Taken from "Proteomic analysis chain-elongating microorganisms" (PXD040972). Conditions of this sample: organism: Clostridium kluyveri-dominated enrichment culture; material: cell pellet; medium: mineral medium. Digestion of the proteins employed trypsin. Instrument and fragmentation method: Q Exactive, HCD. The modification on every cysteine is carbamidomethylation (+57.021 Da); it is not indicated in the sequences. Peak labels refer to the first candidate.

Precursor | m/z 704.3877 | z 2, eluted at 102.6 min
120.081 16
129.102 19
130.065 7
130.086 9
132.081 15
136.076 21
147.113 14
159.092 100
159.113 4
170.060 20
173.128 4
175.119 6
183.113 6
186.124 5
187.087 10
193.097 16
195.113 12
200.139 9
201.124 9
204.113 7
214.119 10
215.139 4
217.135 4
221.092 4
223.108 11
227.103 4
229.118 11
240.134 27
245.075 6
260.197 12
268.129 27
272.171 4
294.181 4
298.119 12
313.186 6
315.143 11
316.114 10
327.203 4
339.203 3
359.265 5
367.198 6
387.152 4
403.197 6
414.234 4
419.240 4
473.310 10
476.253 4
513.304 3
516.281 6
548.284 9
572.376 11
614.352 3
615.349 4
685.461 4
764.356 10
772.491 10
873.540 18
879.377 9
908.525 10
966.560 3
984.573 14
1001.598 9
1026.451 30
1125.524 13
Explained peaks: 147.113 is y1+, 260.197 is y2+, 359.265 is y3+, 473.310 is y4+, 572.376 is y5+, 685.461 is y6+, 772.491 is y7+, 873.540 is y8+, 1001.598 is y9+, 221.092 is b2+, 129.102 is y1-H2O+, 130.086 is y1-NH3+, 984.573 is y9-NH3+, 193.097 is a2+, 313.186 is internal VNV, 327.203 is internal IVN, 414.234 is internal SIVN, 136.076 is Y immonium, 159.092 is W immonium
Peptide: GYWQTSIVNVLK - firm
Modified residues: none; Molecular formula: C66H102N16O18; Calculated mass: 1406.7558 Da; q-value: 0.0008; Measured neutral mass: 1406.761 Da; Stretches of unproven order: G1-Y2